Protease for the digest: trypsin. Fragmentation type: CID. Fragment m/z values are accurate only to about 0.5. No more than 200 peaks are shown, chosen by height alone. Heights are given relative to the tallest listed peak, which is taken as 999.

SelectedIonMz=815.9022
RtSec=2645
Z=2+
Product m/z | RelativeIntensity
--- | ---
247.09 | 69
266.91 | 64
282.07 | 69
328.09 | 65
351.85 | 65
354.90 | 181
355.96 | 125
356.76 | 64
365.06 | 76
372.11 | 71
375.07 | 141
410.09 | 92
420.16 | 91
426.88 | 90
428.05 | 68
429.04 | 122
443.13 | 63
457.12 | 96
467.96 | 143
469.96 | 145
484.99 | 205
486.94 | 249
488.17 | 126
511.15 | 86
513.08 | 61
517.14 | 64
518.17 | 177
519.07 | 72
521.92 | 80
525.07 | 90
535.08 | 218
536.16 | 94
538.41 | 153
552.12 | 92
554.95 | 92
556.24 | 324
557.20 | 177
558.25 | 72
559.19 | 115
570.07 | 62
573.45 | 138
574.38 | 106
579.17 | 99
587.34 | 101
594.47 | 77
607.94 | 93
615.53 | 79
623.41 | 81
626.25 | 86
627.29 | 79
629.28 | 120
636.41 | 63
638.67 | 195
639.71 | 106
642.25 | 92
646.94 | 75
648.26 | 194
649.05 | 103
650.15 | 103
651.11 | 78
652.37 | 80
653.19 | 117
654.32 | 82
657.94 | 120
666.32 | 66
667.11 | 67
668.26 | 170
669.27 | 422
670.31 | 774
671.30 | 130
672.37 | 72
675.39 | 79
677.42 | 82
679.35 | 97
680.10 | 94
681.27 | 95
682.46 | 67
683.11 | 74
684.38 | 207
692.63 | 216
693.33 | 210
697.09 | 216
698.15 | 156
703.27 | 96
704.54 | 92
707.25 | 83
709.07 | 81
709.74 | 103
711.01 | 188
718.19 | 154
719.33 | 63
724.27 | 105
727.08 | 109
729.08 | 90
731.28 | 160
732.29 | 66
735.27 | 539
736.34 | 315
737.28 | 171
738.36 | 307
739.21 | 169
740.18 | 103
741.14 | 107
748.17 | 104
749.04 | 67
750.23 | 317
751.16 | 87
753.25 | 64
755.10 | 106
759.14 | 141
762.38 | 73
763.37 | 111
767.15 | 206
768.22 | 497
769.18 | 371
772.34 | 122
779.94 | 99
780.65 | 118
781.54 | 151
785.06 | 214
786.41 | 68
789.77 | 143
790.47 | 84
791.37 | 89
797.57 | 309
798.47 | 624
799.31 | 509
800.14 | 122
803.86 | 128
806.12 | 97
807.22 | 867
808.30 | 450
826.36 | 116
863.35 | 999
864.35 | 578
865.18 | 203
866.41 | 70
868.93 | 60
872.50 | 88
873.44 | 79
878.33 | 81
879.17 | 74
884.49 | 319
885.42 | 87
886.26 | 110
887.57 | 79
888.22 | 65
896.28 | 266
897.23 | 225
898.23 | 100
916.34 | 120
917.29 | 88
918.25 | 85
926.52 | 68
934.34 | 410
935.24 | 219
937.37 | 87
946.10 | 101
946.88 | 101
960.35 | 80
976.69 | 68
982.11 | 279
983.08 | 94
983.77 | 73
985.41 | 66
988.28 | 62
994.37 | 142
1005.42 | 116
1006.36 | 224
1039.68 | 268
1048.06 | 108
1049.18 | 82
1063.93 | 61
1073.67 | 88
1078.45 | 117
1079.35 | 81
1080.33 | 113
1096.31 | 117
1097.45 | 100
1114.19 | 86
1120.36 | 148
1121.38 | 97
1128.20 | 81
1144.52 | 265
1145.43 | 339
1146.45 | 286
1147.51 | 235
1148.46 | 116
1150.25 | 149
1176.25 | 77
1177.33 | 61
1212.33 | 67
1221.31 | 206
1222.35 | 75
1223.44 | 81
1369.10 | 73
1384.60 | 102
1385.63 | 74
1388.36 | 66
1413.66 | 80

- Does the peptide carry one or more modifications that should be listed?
  No, there is none to report.

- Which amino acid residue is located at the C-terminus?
  Lysine, written K.

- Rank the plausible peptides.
  VFYTDAAGASIDTTAK (almost certain)

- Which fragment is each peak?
  y4 (420.16); y5 (535.08); y6 (648.26); y7 (735.27); y9 (863.35); y10 (934.34); y11 (1005.42); y12 (1120.36); y14 (1384.60); b2 (247.09); b3 (410.09); b4 (511.15); b5 (626.25); b7 (768.22); b9 (896.28); y5-H2O (517.14); y5-NH3 (518.17); y10-H2O (916.34); b7-H2O (750.23); b9-H2O (878.33); b11-H2O (1078.45); y5-NH3 iso1 (519.07); y5 iso1 (536.16); y7 iso1 (736.34); b7-H2O iso1 (751.16); y9 iso1 (864.35); y10-H2O iso1 (917.29); y10 iso1 (935.24); b11-H2O iso1 (1079.35); y12 iso1 (1121.38)